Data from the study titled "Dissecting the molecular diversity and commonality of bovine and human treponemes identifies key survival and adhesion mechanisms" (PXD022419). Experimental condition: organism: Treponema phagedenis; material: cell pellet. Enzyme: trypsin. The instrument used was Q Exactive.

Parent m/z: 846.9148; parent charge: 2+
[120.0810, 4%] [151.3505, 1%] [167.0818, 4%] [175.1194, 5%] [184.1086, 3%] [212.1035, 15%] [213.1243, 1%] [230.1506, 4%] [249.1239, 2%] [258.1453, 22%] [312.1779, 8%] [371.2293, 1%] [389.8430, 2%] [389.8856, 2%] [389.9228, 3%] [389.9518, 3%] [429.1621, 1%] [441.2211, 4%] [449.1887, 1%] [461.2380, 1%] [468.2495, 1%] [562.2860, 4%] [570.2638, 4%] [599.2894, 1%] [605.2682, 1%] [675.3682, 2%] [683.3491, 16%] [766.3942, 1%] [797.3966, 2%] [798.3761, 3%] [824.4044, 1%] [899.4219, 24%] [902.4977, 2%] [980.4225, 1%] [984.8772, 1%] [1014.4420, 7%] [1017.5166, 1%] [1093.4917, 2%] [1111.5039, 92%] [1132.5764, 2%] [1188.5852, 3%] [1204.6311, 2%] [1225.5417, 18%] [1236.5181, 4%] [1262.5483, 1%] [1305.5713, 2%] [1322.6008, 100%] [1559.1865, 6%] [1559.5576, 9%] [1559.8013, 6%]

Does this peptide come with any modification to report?
No modification to report.

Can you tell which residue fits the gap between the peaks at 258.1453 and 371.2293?
The residue mass of leucine or isoleucine (L/I) is 113.0841, which matches the gap of 113.0840.

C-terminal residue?
Arginine (R).

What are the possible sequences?
SGILPNPDTDIEEHR
How sure: confident, 99%
Also possible: nothing close

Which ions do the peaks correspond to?
y1 (175.1194), int. PN-28 (184.1086), int. PN (212.1035), a3 (230.1506), b3 (258.1453), y2 (312.1779), b4 (371.2293), int. PDTD (429.1621), y3 (441.2211), y4 (570.2638), y5 (683.3491), y6 (798.3761), y7 (899.4219), y8 (1014.4420), y9-18 (1093.4917), y9 (1111.5039), y10 (1225.5417), y11-17 (1305.5713), y11 (1322.6008)

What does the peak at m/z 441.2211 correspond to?
The ion at m/z 441.2211 is y3, corresponding to the last 3 residues (EHR), charge 1+.

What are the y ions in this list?
y1, y2, y3, y4, y5, y6, y7, y8, y9, y10 and y11.

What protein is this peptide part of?
Alpha-mannosidase (FUT82_03790, A0AAE6ISU0, Treponema phagedenis), residues 899 to 913; number of other genes with the same peptide: 1.